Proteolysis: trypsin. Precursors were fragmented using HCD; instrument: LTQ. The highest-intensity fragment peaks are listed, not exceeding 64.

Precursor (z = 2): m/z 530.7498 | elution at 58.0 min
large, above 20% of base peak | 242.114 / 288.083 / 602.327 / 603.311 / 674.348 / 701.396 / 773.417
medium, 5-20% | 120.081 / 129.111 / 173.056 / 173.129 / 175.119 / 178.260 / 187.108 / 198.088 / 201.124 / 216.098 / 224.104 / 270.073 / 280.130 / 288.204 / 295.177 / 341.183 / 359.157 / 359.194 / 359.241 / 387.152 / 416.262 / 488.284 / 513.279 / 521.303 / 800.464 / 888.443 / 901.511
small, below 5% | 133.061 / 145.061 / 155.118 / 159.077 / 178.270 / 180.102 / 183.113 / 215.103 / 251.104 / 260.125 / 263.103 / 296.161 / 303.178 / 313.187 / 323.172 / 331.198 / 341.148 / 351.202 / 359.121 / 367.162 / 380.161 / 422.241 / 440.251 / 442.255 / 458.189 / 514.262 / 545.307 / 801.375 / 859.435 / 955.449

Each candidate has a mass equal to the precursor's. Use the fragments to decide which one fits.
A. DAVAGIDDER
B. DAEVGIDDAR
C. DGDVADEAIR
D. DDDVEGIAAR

C, i.e. DGDVADEAIR. Matched b and y ion counts: 1 for A, 1 for B, 12 for C and 1 for D.

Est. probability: 0.99
Annotated peaks: 674.35: y6; 288.08: b3; 603.31: y5; 773.42: y7; 488.28: y4; 175.12: y1; 173.06: b2; 359.16: a4; 888.44: y8; 187.11: int(DV-CO); 359.24: y3; 288.20: y2; 387.15: b4; 270.07: b3-H2O; 145.06: a2; 215.10: int(DV); 458.19: b5
Apparently also in the isolation window: GTTVVGEIQR (2+), giving 159.08: b2; 260.13: b3; 303.18: y2; 359.19: b4; 416.26: y3; 545.31: y4; 602.33: y5; 701.40: y6; 800.46: y7; 901.51: y8